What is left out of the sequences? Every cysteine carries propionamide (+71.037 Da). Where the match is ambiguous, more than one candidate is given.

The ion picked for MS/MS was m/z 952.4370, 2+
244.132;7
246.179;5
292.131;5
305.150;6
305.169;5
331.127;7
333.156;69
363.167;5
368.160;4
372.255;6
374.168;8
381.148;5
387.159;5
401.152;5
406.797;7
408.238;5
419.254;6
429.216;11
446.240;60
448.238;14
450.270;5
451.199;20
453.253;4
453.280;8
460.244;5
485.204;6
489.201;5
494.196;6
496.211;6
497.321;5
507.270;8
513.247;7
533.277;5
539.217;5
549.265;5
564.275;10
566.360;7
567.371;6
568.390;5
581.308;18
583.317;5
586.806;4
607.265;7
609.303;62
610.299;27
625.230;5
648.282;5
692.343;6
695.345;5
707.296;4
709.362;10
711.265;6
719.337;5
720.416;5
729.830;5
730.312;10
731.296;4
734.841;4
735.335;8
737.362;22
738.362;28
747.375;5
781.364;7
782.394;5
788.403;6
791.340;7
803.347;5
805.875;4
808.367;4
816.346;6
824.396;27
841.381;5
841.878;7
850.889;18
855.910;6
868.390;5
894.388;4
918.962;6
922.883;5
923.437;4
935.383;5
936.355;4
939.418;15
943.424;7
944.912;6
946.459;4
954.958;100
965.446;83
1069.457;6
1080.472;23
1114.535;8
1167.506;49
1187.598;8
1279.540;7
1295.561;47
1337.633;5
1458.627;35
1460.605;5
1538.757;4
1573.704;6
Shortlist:
* GFQLYQSDPSGNYGGWK 0.99
Chemical formula: C87H118N22O27
Cleavages seen: 9 of 16
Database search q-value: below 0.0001
Source protein: Proteasome subunit alpha type-4 (PSMA4, P25789)
Protein positions: 144-160
Measured neutral mass: 1902.859 Da
Specificity: one end was not made by the enzyme
Order taken from the database: G1-Q3, G11-N12, Y13-K17
Peak annotations: [(965.446, "y9"), (333.156, "b3"), (609.303, "b5"), (446.240, "b4"), (1167.506, "y11"), (1295.561, "y12"), (1458.627, "y13"), (610.299, "y5"), (824.396, "b7"), (1080.472, "y10"), (737.362, "b6"), (581.308, "a5"), (939.418, "b8"), (429.216, "b4-NH3"), (709.362, "a6"), (331.127, "internal-QSD"), (781.364, "y7"), (943.424, "precursor-H2O^2"), (841.878, "y15-NH3^2"), (648.282, "y12^2"), (868.390, "y8"), (292.131, "internal-YQ"), (841.381, "y15-H2O^2")]

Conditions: Source species: Homo sapiens. The sample was digested using trypsin. These spectra were measured on timsTOF Pro.